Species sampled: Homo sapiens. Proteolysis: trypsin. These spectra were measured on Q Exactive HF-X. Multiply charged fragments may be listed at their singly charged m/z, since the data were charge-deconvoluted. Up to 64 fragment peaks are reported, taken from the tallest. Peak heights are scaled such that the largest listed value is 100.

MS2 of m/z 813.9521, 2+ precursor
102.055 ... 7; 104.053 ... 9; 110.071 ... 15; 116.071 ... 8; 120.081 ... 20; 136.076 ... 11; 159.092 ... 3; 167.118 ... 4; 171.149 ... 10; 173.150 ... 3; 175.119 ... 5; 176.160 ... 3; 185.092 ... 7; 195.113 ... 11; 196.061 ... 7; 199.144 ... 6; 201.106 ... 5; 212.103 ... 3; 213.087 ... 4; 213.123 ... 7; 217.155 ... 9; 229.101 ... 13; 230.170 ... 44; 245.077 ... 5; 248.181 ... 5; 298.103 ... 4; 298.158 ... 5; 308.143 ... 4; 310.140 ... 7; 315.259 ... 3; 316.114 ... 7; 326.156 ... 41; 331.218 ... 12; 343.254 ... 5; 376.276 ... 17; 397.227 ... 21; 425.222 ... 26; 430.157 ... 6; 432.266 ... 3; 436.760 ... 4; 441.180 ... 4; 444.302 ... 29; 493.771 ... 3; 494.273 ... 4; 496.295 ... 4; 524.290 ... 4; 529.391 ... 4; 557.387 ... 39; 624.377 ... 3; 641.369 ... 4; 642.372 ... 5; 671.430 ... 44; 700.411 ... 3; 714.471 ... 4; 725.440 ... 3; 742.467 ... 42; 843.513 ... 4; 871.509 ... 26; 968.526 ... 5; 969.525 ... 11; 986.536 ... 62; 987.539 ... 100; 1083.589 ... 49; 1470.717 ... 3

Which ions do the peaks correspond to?
y2+ +VV 217.16
y6+ 641.37
b1+ +[TMT6plex]-T 331.22
b2+ +L 444.30
b3+ +I 557.39
b4+ +N 671.43
b5+ +A 742.47
b6+ +E 871.51
b7+ +D 986.54
b8+ +P 1083.59
y2-H2O+ 199.14
b5-NH3+ 725.44
b7-H2O+ 968.53
a3+ 529.39
a5+ 714.47
a6+ 843.51
internal PP-CO 167.12
internal DP-CO 185.09
internal PP 195.11
internal PM-CO 201.11
internal DP 213.09
internal PM 229.10
internal ED 245.08
internal AED-H2O 298.10
internal DPP 310.14
internal AED 316.11
internal PPM 326.16
internal PPMV 425.22
internal NAED 430.16
internal DPPM 441.18
internal PPMVV 524.29
imm(E) 102.06
imm(M) 104.05
tag ion 230.17

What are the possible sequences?
[TMT6plex]-TLINAEDPPMVVV (prob. 0.99)

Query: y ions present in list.
y2 and y6.

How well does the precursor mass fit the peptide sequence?
The mass error is -0.3 ppm, as the calculated m/z is 813.9523.

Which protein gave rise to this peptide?
Ras GTPase-activating-like protein IQGAP1 (IQGAP1, P46940), residues 857 to 869.

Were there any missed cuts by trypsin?
Missed cleavages: none.